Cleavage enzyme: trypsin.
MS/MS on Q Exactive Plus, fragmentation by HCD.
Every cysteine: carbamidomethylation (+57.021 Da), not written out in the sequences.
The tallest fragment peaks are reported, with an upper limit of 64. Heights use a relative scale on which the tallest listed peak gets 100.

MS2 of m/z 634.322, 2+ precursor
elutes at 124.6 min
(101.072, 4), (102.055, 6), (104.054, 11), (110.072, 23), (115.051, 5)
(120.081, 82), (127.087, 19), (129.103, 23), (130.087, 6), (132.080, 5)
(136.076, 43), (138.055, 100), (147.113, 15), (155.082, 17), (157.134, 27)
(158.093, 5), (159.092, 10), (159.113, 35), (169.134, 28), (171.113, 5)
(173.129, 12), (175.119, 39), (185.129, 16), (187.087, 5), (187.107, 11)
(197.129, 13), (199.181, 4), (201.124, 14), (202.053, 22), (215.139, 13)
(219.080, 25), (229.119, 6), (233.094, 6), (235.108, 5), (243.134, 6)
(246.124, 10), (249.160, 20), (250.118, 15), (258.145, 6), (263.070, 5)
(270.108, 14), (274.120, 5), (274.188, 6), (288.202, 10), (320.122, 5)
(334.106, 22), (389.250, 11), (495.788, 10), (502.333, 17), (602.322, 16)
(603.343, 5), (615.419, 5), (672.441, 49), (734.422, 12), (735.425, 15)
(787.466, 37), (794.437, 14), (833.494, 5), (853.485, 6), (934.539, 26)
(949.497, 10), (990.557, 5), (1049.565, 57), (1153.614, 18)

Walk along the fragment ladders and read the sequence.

The precursor appears at m/z 634.322 with charge 2+; its neutral mass is 1266.629 Da.

Reading from the C-terminal end, the y series starts at water plus a proton (19.018):
y1 175.119: +156.101 = R
y2 288.202: +113.083 = L/I
y3 389.250: +101.048 = T
y4 502.333: +113.083 = L/I
y5 615.419: +113.086 = L/I
y6 672.441: +57.022 = G
y7 787.466: +115.025 = maybe D
y8 934.539: +147.073 = F
y9 1049.565: +115.026 = D
MH+ minus the last y ion: 218.07 = tentatively A + M(+15.99), or M + S, order unknown

b ladder, read from the N-terminal end, beginning with a proton (1.007):
b2 219.080: +218.073 = tentatively A + M(+15.99), or M + S, order unknown
b3 334.106: +115.026 = D

These steps get as far as {218.073}DF{115.025}GLLTLR, leaving the gaps open. Each L may be isoleucine.

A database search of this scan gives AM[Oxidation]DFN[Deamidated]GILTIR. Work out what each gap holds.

Gap 218.073 -> AM[Oxidation] (218.073)
Gap 115.025 -> N[Deamidated] (115.027)
Its calculated mass is 1266.628 Da, and the precursor gives 1266.629.

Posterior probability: 99%
Peak annotations: 120.081 -> immonium F | 1049.565 -> y9 | 672.441 -> y6 | 175.119 -> y1 | 787.466 -> y7 | 934.539 -> y8 | 219.080 -> b2 | 334.106 -> b3 | 155.082 -> b2-CH4SO | 502.333 -> y4 | 602.322 -> precursor-CH4SO²⁺ | 270.108 -> b3-CH4SO | 104.054 -> immonium M | 389.250 -> y3 | 288.202 -> y2 | 158.093 -> y1-NH3 | 320.122 -> internal-FN[Deamidated]G | 615.419 -> y5